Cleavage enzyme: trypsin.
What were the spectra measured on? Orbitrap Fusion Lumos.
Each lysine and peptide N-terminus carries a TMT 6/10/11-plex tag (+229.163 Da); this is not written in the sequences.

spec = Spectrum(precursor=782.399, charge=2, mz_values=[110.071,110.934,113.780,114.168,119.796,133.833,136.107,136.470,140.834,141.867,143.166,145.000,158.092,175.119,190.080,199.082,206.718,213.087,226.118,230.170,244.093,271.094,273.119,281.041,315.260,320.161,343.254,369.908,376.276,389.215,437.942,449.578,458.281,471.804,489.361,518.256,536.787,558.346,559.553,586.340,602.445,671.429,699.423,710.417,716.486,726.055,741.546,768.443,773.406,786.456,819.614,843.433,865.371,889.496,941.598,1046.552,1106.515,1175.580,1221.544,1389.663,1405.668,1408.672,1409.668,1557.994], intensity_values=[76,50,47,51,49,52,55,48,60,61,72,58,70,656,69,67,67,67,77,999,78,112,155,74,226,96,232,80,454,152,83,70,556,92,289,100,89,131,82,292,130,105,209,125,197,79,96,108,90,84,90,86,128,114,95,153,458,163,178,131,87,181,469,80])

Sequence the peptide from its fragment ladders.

Precursor record: m/z 782.399 | charge 2+ | neutral mass 1562.783 Da.

y ions read from the C-terminal end; the starting point is water plus a proton (19.018):
y1 175.119: +156.101 = R
y3 389.215: +214.096 = possibly D + V
y4 518.256: +129.041 = E
y? 865.371: +347.115 = residues not identified by this step
y? 1106.515: +241.144 = possibly L/I + Q
y? 1221.544: +115.029 = D
Intact peptide (MH+) less the final y ion: 342.25 = L/I with the terminal +229.16

b series read N-terminus first; origin at a proton (1.007):
b1 343.254: +342.247 = L/I with the terminal +229.16
b2 458.281: +115.027 = D
b3 586.340: +128.059 = Q
b4 699.423: +113.083 = L/I
b5 786.456: +87.033 = S
b? 1175.580: +389.124 = residues not identified by this step
What is left from the last b ion to MH+ less water: 370.20 = residues not identified by this step

From b 786.456, y 518.256 and the neutral mass: 260.09 = possibly E + M

From these steps alone: LDQLS(260.09 Da)E(214.096 Da)R. L = Leu or Ile.

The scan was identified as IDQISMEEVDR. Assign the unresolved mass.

260.09 = ME (calculated 260.083)
214.096 = VD (calculated 214.095)
Whole peptide: calculated 1562.781 Da, measured 1562.783.

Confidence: firm
Assigned peaks:
* 175.119 = y1
* 389.215 = y3
* 518.256 = y4
* 865.371 = y7
* 1106.515 = y9
* 1221.544 = y10
* 343.254 = b1
* 458.281 = b2
* 586.340 = b3
* 699.423 = b4
* 786.456 = b5
* 1175.580 = b8
* 158.092 = y1-NH3
* 273.119 = y2-NH3
* 768.443 = b5-H2O
* 315.260 = a1
* 558.346 = a3
* 671.429 = a4
* 244.093 = int DQ
* 230.170 = intact tag